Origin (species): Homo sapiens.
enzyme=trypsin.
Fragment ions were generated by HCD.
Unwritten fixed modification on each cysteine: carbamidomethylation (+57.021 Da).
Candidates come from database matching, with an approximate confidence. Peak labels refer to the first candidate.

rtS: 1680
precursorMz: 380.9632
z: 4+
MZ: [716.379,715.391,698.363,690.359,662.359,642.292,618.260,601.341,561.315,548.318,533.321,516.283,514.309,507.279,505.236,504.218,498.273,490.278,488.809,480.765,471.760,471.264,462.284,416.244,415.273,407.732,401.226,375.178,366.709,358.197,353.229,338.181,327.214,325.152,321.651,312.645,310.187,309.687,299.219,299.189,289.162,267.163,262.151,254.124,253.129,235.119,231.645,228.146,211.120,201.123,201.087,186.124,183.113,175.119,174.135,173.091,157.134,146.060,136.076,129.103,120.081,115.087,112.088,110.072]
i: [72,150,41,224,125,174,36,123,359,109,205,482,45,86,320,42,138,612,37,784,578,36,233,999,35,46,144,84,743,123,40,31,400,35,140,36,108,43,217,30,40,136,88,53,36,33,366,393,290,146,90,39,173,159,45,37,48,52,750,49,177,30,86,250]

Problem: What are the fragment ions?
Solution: y1+ +R 175.119, y2+ +S 262.151, y5++ +SLR 309.687, y6++ +N 366.709, y7++ +V 416.244, y8++ +E 480.765, y9++ +A 516.283, b2+ +AR 228.146, b3+ +V 327.214, b4+ +Y 490.278, b5+ +A 561.315, b6+ +E 690.359, y3-NH3+ 401.226, y4-NH3+ 514.309, y5-NH3+ 601.341, y6-NH3+ 715.391, y6-NH3++ 358.197, y7-NH3++ 407.732, y8-H2O++ 471.760, y9-H2O++ 507.279, b2-NH3+ 211.120, b3-NH3+ 310.187, a3+ 299.219, a4+ 462.284, a5+ 533.321, a6+ 662.359, internal-AE-CO 173.091, internal-SL-H2O 183.113, internal-AE 201.087, internal-SL 201.123, internal-NSLR 471.264, Imm-R-NH3 112.088, Imm-Y 136.076

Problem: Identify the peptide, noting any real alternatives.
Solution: ARVYAEVNSLRSR
Confidence in the match: high, 99%
Alternatives: -

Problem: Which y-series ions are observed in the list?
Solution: y1, y2, y5, y6, y7, y8 and y9.